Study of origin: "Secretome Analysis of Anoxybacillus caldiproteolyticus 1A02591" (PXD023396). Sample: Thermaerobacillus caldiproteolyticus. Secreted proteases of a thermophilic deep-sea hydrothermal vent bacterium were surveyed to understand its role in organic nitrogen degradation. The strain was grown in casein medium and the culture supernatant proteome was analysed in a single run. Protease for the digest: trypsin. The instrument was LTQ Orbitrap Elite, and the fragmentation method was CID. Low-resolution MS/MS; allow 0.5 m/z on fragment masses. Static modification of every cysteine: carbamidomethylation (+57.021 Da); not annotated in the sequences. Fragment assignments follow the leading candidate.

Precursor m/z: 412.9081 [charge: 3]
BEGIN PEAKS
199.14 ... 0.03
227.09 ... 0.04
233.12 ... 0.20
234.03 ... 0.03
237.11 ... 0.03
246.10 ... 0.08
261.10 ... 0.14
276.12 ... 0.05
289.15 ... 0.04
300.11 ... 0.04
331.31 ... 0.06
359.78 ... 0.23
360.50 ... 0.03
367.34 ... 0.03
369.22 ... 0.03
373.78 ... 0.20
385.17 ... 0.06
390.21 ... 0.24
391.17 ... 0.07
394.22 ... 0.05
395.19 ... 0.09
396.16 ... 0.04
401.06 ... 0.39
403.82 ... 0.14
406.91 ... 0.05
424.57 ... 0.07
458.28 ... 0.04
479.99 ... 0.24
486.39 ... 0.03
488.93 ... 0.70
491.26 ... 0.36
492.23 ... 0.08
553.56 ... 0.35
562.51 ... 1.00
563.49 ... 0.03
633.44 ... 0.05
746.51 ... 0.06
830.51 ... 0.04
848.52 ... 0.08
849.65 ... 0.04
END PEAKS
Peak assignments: y2 289.15; y3 390.21; y4 491.26; y7 848.52; y8++ 488.93; y9++ 562.51; b2 261.10; b4 486.39; b5 633.44; b6 746.51; b6++ 373.78; y8-H2O++ 479.99; y9-H2O++ 553.56; a2 233.12; y3 M+1 391.17; y4 M+1 492.23; y7 M+1 849.65
Suggested sequence: IFKPFLTTNR
Assignment confidence: 0.99
Modified residues: none
Chemical formula: C59H93N15O14
Theoretical neutral mass: 1235.7026 Da
Precursor mass error: -0.1 ppm
Intensity explained: 70%
Bond coverage: 8 of 9
Source protein: Triacylglycerol esterase/lipase EstA (Alpha/beta hydrolase family) (HNR31_000822, A0A7V9Z4R9)
Taxon: Thermaerobacillus caldiproteolyticus
Cleavage: one end was not made by the enzyme